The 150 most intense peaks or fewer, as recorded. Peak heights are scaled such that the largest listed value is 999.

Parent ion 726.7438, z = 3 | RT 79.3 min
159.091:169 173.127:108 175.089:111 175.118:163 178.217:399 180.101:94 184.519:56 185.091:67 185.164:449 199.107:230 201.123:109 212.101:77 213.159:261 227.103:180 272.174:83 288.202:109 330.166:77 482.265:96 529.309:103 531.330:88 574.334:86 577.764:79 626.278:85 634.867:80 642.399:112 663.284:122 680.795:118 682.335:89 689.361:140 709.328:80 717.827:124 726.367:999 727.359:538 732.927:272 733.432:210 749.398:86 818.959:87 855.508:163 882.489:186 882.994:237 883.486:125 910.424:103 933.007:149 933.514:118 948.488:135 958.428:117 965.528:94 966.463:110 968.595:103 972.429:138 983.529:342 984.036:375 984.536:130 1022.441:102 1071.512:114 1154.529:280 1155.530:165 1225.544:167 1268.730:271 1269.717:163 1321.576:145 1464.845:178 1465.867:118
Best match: VLTTGAGNPVGDKLNVITVGPR
Confidence: 99%
Theoretical neutral mass: 2177.2168 Da | Precursor error: -3.3 ppm | Matched intensity: 37% | Precursor neutral mass: 2177.210 Da
Marked peaks: y1 = 175.12 | a2 = 185.16 | b2 = 213.16 | y2 = 272.17 | y5 = 529.31 | y12++ = 634.87 | y6 = 642.40 | y14++ = 732.93 | y14++ isotope = 733.43 | y8 = 855.51 | y18++ = 882.49 | y18++ isotope = 882.99 | y19++ = 933.01 | y19++ isotope = 933.51 | y9 = 968.60 | y20++ = 983.53 | y20++ isotope = 984.04 | y20++ 2nd isotope = 984.54 | y12 = 1268.73 | y14 = 1464.85

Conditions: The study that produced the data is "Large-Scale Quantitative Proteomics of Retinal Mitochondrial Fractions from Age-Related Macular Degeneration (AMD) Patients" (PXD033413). Origin (species): Homo sapiens. Enzyme: trypsin. Acquisition was done on Orbitrap Fusion Lumos.